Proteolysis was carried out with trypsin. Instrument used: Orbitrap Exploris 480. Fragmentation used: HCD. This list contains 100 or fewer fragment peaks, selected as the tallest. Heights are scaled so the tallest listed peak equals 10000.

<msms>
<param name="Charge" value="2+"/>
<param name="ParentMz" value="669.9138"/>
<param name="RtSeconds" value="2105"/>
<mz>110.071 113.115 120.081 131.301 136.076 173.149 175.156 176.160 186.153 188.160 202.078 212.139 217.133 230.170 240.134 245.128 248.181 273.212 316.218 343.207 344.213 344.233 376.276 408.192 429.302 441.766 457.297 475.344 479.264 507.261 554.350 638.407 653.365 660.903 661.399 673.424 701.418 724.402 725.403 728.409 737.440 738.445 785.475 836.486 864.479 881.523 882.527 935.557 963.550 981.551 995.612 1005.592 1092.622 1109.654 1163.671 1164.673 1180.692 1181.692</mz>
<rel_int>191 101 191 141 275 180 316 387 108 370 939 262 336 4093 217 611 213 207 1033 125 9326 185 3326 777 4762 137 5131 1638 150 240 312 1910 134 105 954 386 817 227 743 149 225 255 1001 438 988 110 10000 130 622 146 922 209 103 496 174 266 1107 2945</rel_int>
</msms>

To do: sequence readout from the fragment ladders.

The precursor sits at m/z 669.9138 with charge 2+, so the neutral mass is 1337.813 Da.

The y series goes from the C-terminus, and its starting value is water plus a proton (19.018):
y1 376.276: +357.258 = K(+229.16)
y2 475.344: +99.068 = V
y3 638.407: +163.063 = Y
y4 785.475: +147.068 = F
y5 882.527: +97.052 = P
y6 995.612: +113.085 = L/I
Spacing between the final y ion and MH+: 343.21 = N with the terminal +229.16

The b series is read from the N-terminus and starts from a proton (1.007):
b1 344.213: +343.206 = N with the terminal +229.16
b2 457.297: +113.084 = L/I
b3 554.350: +97.053 = P
b4 701.418: +147.068 = F
b5 864.479: +163.061 = Y
b6 963.550: +99.071 = V
The last b ion falls 357.26 short of MH+ minus water, which corresponds to K(+229.16)

The sequence assigned to this spectrum is (+229.16)-NIPFYVK(+229.16), and its computed mass is 1337.811 Da. Caveat: nothing in these steps tells L from I.

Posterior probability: 99%
Marked peaks:
- y1, 376.28
- y2, 475.34
- y3, 638.41
- y4, 785.48
- y5, 882.53
- y5 2+, 441.77
- y6, 995.61
- b1, 344.21
- b2, 457.30
- b3, 554.35
- b4, 701.42
- b5, 864.48
- b6, 963.55
- a1, 316.22
- a2, 429.30
- a4, 673.42
- a5, 836.49
- a6, 935.56
- prec-H2O 2+, 660.90
- prec-NH3 2+, 661.40
- PF-CO internal, 217.13
- PF internal, 245.13
- PFY internal, 408.19
- PFYV internal, 507.26
- immonium F, 120.08
- immonium Y, 136.08
- intact tag, 230.17